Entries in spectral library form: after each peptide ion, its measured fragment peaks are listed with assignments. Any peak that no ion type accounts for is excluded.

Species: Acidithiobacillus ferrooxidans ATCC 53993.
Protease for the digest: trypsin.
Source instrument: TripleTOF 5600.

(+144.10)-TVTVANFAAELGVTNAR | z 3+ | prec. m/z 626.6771
145.109; 9 (cleaved tag),
158.089; 5 (y1-NH3),
175.117; 9 (y1),
229.133; 5 (y2-NH3),
246.155; 16 (b1),
272.146; 5 (y5-NH3^2),
315.167; 5 (VTN internal),
345.224; 15 (b2),
360.204; 6 (y3),
428.263; 26 (b3-H2O),
446.274; 31 (b3),
461.248; 13 (y4),
527.334; 20 (b4-H2O),
545.341; 31 (b4),
560.313; 12 (y5),
616.380; 33 (b5),
617.333; 54 (y6),
702.432; 8 (a6),
712.414; 7 (b6-H2O),
730.417; 100 (b6),
841.460; 8 (y8-H2O),
849.498; 5 (a7),
859.471; 25 (y8),
877.491; 15 (b7),
930.503; 26 (y9),
948.532; 5 (b8),
1001.548; 14 (y10),
1019.558; 6 (b9),
1148.616; 5 (b10)
Probability correct: 99%

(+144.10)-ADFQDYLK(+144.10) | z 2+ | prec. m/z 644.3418
120.080; 10 (F immonium),
136.077; 13 (Y immonium),
145.111; 29 (cleaved tag),
188.154; 11 (a1),
216.144; 24 (b1),
244.093; 8 (QD internal),
291.216; 98 (y1),
331.174; 77 (b2),
391.165; 22 (DFQ internal),
404.294; 57 (y2),
450.243; 21 (a3),
478.244; 41 (b3),
567.365; 74 (y3),
606.303; 35 (b4),
682.391; 25 (y4),
704.302; 11 (b5-NH3),
721.333; 100 (b5),
793.415; 15 (y5-NH3),
810.449; 27 (y5),
884.386; 25 (b6),
957.513; 35 (y6),
969.482; 8 (a7),
997.489; 14 (b7),
1054.534; 5 (y7-H2O),
1072.545; 34 (y7)
Probability correct: 99%

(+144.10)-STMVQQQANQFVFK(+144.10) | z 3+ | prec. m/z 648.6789
120.082; 9 (F immonium),
145.111; 8 (cleaved tag),
204.150; 3 (a1),
231.118; 3 (MV internal),
232.143; 11 (b1),
243.111; 7 (NQ internal),
257.126; 7 (QQ internal),
291.216; 53 (y1),
305.193; 4 (a2),
314.147; 4 (QAN internal),
315.182; 9 (b2-H2O),
333.190; 35 (b2),
375.203; 2 (QFV internal),
390.178; 7 (NQF internal),
436.233; 39 (a3),
438.284; 97 (y2),
442.208; 3 (QQAN internal),
446.221; 10 (b3-H2O),
464.230; 100 (b3),
535.302; 18 (a4),
537.350; 44 (y3),
545.284; 4 (b4-H2O),
563.299; 98 (b4),
673.345; 3 (b5-H2O),
684.420; 37 (y4),
691.356; 52 (b5),
791.418; 4 (a6),
795.458; 10 (y5-NH3),
801.403; 4 (b6-H2O),
812.484; 8 (y5),
819.416; 18 (b6),
909.508; 4 (y6-NH3),
926.524; 12 (y6),
930.441; 3 (b7-NH3),
947.477; 9 (b7),
980.536; 5 (y7-NH3),
997.558; 10 (y7),
1018.528; 5 (b8),
1108.591; 3 (y8-NH3),
1125.610; 3 (y8),
1132.540; 3 (b9),
1260.623; 3 (b10)
Probability correct: 99%

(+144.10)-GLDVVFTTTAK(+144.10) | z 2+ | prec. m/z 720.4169
120.080; 3 (F immonium),
202.134; 12 (b1),
287.222; 10 (a2),
291.217; 28 (y1),
315.212; 14 (b2),
362.254; 17 (y2),
430.242; 100 (b3),
445.283; 3 (y3-H2O),
463.298; 20 (y3),
529.311; 50 (b4),
546.338; 3 (y4-H2O),
564.343; 22 (y4),
600.380; 7 (a5),
628.386; 30 (b5),
665.396; 23 (y5),
747.450; 3 (a6),
775.446; 11 (b6),
812.457; 34 (y6),
858.487; 9 (b7-H2O),
876.480; 3 (b7),
893.519; 4 (y7-H2O),
911.531; 23 (y7),
959.531; 3 (b8-H2O),
1010.598; 17 (y8),
1107.610; 2 (y9-H2O),
1125.610; 9 (y9),
1439.831; 50 (p)
Probability correct: 99%

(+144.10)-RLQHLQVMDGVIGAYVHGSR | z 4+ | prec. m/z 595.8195
110.073; 56 (H immonium),
136.076; 37 (Y immonium),
158.093; 9 (y1-NH3),
175.120; 17 (y1),
228.621; 10 (y4^2),
301.204; 15 (b1),
304.093; 13 (MDG internal),
319.170; 24 (y3),
397.259; 15 (b2-NH3),
414.290; 16 (b2),
439.208; 22 (y4-NH3),
456.230; 58 (y4),
514.350; 11 (a3),
525.326; 24 (b3-NH3),
542.347; 32 (b3),
555.297; 42 (y5),
651.413; 87 (a4),
679.408; 30 (b4),
718.349; 19 (y6),
764.497; 14 (a5),
789.415; 16 (y7),
792.496; 36 (b5),
829.382; 11 (y8-NH3),
846.417; 90 (y8),
903.508; 10 (b6-NH3),
920.545; 100 (b6),
959.515; 33 (y9),
991.616; 16 (a7),
1019.617; 21 (b7),
1265.691; 20 (b9),
1322.704; 47 (b10),
1421.768; 15 (b11)
Probability correct: 99%

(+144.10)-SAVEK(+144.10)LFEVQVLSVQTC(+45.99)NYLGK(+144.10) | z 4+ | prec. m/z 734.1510
120.080; 80 (F immonium),
291.211; 99 (y1),
348.238; 83 (y2),
461.317; 71 (y3),
624.372; 26 (y4),
738.426; 26 (y5),
803.493; 29 (b5),
851.500; 33 (b13-NH3^2),
871.446; 25 (y14^2),
887.436; 26 (y6),
1192.687; 62 (b8),
1273.741; 21 (b9-H2O),
1291.742; 27 (b9),
1419.831; 100 (b10),
1518.881; 43 (b11)
Probability correct: 99%